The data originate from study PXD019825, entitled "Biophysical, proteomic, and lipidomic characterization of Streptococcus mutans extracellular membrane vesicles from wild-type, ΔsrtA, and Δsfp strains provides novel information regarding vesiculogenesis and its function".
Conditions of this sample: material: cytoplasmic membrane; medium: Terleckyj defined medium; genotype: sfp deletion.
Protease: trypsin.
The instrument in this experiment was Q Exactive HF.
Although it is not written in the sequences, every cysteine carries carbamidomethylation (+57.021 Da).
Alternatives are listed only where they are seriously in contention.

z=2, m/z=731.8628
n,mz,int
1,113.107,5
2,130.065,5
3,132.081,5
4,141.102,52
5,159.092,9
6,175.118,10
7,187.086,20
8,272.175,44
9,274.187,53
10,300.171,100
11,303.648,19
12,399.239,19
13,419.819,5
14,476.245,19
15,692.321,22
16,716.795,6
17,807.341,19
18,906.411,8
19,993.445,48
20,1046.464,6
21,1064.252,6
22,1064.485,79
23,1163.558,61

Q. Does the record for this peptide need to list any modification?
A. Negative.

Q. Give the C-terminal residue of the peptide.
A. That is arginine (R).

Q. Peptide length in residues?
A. 13 residues long.

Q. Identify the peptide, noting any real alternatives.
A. LWVASVDTDSDVR - near certain, 99%

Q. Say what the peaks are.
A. 159.092 (immonium W), 175.118 (y1), 272.175 (a2), 274.187 (y2), 300.171 (b2), 399.239 (b3), 476.245 (y4), 692.321 (y6), 807.341 (y7), 906.411 (y8), 993.445 (y9), 1046.464 (y10-H2O), 1064.485 (y10), 1163.558 (y11)

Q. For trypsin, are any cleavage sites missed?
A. No missed sites.

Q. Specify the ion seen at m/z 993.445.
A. Ion y9 is the peak at m/z 993.445: the last 9 residues (SVDTDSDVR), charge 1+.

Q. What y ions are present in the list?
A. y1, y2, y4, y6, y7, y8, y9, y10 and y11.

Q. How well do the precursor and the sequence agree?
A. The theoretical value, m/z 731.8623, yields a relative error of +0.7 ppm.